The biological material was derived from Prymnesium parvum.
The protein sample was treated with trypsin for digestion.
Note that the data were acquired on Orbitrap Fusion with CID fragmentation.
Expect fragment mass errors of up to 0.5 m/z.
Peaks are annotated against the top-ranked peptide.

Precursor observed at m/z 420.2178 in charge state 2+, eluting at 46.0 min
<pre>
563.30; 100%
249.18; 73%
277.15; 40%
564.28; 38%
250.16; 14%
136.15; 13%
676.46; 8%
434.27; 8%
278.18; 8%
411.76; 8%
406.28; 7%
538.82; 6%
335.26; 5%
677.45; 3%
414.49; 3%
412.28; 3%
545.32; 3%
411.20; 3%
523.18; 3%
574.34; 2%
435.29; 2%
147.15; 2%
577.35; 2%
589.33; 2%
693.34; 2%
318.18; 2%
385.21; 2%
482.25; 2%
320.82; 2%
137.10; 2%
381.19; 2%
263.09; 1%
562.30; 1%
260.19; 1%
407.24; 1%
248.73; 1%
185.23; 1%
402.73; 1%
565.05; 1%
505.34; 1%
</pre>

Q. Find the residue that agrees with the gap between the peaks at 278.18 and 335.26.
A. That is a gap of 57.08, so it matches glycine (G) (residue mass 57.02).

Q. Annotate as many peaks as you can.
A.
a2 249.18
b2 277.15
y2 278.18
y3 335.26
b3 406.28
b3 M+1 407.24
precursor-H2O^2 411.20
y4 434.27
y4 M+1 435.29
y5-H2O 545.32
y5 563.30
y5 M+1 564.28
y6 676.46
y6 M+1 677.45

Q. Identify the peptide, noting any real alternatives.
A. YIEVGMK
Conf.: 0.99
Alternatives: none close

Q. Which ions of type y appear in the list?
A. y2, y3, y4, y5 and y6.

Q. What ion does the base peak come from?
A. The peak at m/z 563.30 is the ion y5, which here means the last 5 residues (EVGMK), charge 1+.

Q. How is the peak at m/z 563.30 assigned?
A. Assignment for m/z 563.30: y5, i.e. the last 5 residues (EVGMK), charge 1+.

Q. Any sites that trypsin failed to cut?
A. No site was missed.